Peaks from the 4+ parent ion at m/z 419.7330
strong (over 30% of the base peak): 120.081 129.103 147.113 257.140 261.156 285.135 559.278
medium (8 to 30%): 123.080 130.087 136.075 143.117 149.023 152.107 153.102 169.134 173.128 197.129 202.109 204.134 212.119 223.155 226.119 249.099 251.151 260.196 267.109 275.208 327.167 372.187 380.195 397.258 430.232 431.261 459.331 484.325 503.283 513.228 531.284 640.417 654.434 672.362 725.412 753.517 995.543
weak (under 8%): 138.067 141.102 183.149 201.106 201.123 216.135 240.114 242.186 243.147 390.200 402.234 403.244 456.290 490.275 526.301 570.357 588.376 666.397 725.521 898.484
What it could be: {"HFPMTPRGIIEHLK": "90%"}
Modified residues: none
Share of listed intensity explained: 44%
Cleavages seen: 6 of 13
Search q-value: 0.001
Protein: S-adenosylmethionine synthase (metK, A0A0K2G880)
Organism: Nitrospira moscoviensis
Precursor neutral mass: 1674.903 Da
What each peak is: 120.081 (immonium F) | 129.103 (y1-H2O) | 130.087 (y1-NH3) | 147.113 (y1) | 242.186 (y2-H2O) | 257.140 (a2) | 260.196 (y2) | 285.135 (b2) | 380.195 (int. IEH) | 397.258 (y3) | 513.228 (b4) | 526.301 (y4) | 666.397 (int. PRGIIE)

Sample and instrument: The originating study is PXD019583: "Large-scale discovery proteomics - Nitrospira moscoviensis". The specimen is from Nitrospira moscoviensis. Conditions of this sample: strain: M-1; genome: NZ_CP011801.1; material: cells; medium: NOB mineral salts medium with nitrite; setting: membrane bioreactor, steady state; extract: membrane protein fraction (DDM solubilised). Proteolysis was carried out with trypsin. Source instrument: Q Exactive.